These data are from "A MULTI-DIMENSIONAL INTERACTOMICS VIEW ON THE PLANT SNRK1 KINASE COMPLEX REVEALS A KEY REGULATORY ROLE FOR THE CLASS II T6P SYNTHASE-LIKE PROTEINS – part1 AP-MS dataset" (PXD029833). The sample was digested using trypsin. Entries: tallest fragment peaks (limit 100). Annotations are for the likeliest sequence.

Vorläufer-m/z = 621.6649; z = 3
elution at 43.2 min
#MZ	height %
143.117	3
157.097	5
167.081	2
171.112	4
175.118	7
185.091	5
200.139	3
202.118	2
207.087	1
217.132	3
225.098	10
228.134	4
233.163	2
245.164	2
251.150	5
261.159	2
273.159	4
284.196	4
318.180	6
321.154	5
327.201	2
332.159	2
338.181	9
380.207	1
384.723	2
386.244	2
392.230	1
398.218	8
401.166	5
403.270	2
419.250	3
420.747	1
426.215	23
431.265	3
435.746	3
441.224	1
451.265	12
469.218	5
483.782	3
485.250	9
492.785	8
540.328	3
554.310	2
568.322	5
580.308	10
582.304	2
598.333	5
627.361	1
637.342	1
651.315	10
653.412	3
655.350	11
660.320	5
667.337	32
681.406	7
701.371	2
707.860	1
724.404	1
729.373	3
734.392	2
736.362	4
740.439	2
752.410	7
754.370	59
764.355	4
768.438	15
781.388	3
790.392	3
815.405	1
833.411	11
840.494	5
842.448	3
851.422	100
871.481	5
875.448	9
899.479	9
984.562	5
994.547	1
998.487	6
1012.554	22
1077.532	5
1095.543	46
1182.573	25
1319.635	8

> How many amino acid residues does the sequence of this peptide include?
16 residues.

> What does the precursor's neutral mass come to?
1861.973 Da, obtained as 3 × (m/z − 1.00728).

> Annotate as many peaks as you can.
175.118 y1
338.181 y2
451.265 y3
580.308 y4
667.337 y5
754.370 y6
851.422 y7
426.215 y7(2+)
998.487 y8
1095.543 y9
1182.573 y10
1319.635 y11
660.320 y11(2+)
790.392 y13(2+)
875.448 y15(2+)
171.112 b2
284.196 b3
431.265 b4
681.406 b6
768.438 b7
384.723 b7(2+)
1012.554 b9
321.154 y2-17
736.362 y6-18
833.411 y7-18
1077.532 y9-18
651.315 y11-18(2+)
707.860 y12-18(2+)
781.388 y13-18(2+)
994.547 b9-18
143.117 a2
403.270 a4
653.412 a6
740.439 a7
984.562 a9
157.097 int. SP-28
167.081 int. SP-18
185.091 int. SP
207.087 int. HS-18
225.098 int. HS
233.163 int. IF-28
251.150 int. LH
261.159 int. IF
318.180 int. GIF
332.159 int. SPF
398.218 int. FLH
401.166 int. PSSE
469.218 int. HSPF
485.250 int. FLHS

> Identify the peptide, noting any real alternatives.
LGIFLHSPFPSSEIYR (very strong, 99%)

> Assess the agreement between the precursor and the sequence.
Expected m/z 621.6648; deviation +0.1 ppm.

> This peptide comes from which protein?
Probable alpha,alpha-trehalose-phosphate synthase [UDP-forming] 11 (TPS11, Q9ZV48), residues 216 to 231; number of other genes with the same peptide: 3.

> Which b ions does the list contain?
b2, b3, b4, b6, b7 and b9.